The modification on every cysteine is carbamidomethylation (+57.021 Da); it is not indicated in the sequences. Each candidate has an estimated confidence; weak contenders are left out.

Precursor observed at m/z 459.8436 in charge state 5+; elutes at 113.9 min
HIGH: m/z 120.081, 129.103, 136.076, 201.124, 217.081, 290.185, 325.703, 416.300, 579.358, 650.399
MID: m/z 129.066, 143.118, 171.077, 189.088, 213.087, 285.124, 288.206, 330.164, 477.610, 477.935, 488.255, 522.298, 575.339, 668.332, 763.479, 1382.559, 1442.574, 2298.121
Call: TDLEM[+15.9949]QIEGLKEELAYLRK, 90%
Chemical formula: C100H167N25O34S
Theoretical neutral mass: 2294.1828 Da
Error: -0.5 ppm
Backbone bonds with an ion: 7 of 18
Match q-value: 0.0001
Precursor neutral mass: 2294.182 Da
Residues whose order the peaks leave open: T1-D2, E4-L10, K11-E13, L17-K19
Ions assigned:
- 416.300: y3
- 579.358: y4
- 290.185: y4++
- 650.399: y5
- 325.703: y5++
- 763.479: y6
- 575.339: y9++
- 217.081: b2
- 330.164: b3
- 129.103: y1-H2O
- 189.088: a2
- 136.076: imm Y

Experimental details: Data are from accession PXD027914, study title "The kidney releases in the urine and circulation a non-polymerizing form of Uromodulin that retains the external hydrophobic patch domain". The sample comes from Homo sapiens. Sample conditions: material: urine; method: Orbitrap Exploris 480, FAIMS 3 compensation voltages, 180 min gradient. The proteins had been digested by trypsin. Fragmentation = HCD.